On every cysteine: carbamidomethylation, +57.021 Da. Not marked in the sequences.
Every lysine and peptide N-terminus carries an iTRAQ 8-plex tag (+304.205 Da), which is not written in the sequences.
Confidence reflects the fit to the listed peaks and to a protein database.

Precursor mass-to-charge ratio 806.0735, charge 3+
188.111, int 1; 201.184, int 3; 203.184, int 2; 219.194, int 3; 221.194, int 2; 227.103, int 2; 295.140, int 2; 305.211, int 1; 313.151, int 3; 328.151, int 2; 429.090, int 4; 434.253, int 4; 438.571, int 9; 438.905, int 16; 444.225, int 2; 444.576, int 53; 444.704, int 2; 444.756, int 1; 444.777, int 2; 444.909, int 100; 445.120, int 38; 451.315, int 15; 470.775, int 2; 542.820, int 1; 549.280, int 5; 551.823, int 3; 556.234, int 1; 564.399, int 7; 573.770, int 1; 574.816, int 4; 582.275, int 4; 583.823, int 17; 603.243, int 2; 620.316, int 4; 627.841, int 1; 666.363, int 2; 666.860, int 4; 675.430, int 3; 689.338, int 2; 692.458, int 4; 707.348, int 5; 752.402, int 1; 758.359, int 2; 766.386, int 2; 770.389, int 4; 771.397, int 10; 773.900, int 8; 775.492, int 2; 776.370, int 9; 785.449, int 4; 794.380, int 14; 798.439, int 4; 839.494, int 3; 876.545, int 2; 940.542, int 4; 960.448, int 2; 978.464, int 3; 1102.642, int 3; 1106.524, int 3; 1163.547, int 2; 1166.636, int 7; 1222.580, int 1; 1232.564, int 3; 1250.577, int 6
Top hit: EDASSPSQGSPETM[+15.9949]QLK (99%)
PTMs: oxidation on M14 | Elemental formula: C86[13C]14H166N26[15N]2O38S | Monoisotopic mass: 2415.2049 Da | Precursor mass error: -2.6 ppm | Share of listed intensity explained: 34% | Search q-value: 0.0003 | Residues the ladder does not order: P6-S7, P11-E12
Identified fragments:
mz,ion
451.32,y1
564.40,y2
692.46,y3
839.49,y4
940.54,y5
470.78,y5 2+
1166.64,y7
583.82,y7 2+
434.25,b1
549.28,b2
620.32,b3
707.35,b4
794.38,b5
978.46,b7
1106.52,b8
1163.55,b9
1250.58,b10
675.43,y3-NH3
775.49,y4-CH4SO
876.55,y5-CH4SO
1102.64,y7-CH4SO
551.82,y7-CH4SO 2+
574.82,y7-H2O 2+
689.34,b4-H2O
776.37,b5-H2O
960.45,b7-H2O
1232.56,b10-H2O
766.39,a5
1222.58,a10
295.14,internal PSQ-H2O
313.15,internal PSQ
328.15,internal PET
603.24,internal PETM[+15.9949]Q
305.21,intact tag

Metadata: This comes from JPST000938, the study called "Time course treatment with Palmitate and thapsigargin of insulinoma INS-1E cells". Taxon: Rattus rattus. The protease used was trypsin. The measurements used LTQ Orbitrap Velos as the mass spectrometer and HCD for fragmentation.